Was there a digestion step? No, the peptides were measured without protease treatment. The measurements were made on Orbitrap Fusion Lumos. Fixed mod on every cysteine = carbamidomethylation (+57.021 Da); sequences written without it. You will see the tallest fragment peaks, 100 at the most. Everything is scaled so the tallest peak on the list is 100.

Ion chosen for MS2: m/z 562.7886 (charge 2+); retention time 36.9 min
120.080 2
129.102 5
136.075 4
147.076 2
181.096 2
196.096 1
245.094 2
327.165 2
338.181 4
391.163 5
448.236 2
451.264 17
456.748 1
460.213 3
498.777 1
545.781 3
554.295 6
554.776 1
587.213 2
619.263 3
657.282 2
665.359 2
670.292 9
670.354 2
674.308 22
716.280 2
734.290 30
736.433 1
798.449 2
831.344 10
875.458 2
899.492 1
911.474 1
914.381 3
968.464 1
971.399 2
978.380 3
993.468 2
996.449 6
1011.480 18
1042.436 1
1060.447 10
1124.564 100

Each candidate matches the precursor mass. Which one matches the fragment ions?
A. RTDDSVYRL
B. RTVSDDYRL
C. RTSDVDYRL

Option C. b and y ions that find a matching peak: 4 for A, 4 for B and 6 for C.

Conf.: 95%
Peaks accounted for: y3 = 451.26 | y5 = 665.36 | y8 = 968.46 | b4 = 460.21 | b6 = 674.31 | b8 = 993.47 | b6-NH3 = 657.28 | prec = 1124.56 | immonium Y = 136.08